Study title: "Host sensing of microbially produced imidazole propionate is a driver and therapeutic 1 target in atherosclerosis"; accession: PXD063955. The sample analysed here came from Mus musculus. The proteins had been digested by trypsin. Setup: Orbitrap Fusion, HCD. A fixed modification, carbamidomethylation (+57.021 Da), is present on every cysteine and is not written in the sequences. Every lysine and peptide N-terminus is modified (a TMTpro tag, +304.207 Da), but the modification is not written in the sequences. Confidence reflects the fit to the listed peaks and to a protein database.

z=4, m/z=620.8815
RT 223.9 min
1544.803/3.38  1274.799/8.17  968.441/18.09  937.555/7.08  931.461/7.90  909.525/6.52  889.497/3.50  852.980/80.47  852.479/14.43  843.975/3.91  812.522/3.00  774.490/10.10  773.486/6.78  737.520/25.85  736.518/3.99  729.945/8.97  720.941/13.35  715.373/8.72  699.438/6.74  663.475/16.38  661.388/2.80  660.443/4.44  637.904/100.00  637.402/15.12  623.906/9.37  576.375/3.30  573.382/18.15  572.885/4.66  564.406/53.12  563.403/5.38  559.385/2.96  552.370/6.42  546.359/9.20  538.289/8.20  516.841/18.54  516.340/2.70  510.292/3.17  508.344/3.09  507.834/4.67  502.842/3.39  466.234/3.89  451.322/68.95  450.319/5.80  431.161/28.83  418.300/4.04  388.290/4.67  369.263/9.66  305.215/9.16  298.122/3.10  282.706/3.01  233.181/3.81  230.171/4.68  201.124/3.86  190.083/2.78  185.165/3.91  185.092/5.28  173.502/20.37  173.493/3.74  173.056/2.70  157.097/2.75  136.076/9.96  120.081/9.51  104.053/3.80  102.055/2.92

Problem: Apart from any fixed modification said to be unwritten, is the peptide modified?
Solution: No, none.

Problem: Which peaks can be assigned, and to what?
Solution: 451.322 -> y1, 564.406 -> y2, 282.706 -> y2++, 663.475 -> y3, 737.520 -> b1, 369.263 -> b1++, 516.841 -> b4++, 573.382 -> b5++, 1274.799 -> b6, 637.904 -> b6++, 729.945 -> b8++, 852.980 -> b10++, 909.525 -> b11++, 507.834 -> b4-H2O++, 720.941 -> b8-H2O++, 843.975 -> b10-H2O++, 157.097 -> int(PS-CO), 185.092 -> int(PS), 431.161 -> int(PSMD), 538.289 -> int(PPTLE), 102.055 -> Imm-E, 104.053 -> Imm-M, 305.215 -> whole tag

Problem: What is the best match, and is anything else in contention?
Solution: KPPTLEPSMDIVLK (99%)

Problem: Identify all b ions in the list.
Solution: b1, b4, b5, b6, b8, b10 and b11.

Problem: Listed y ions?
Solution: y1, y2 and y3.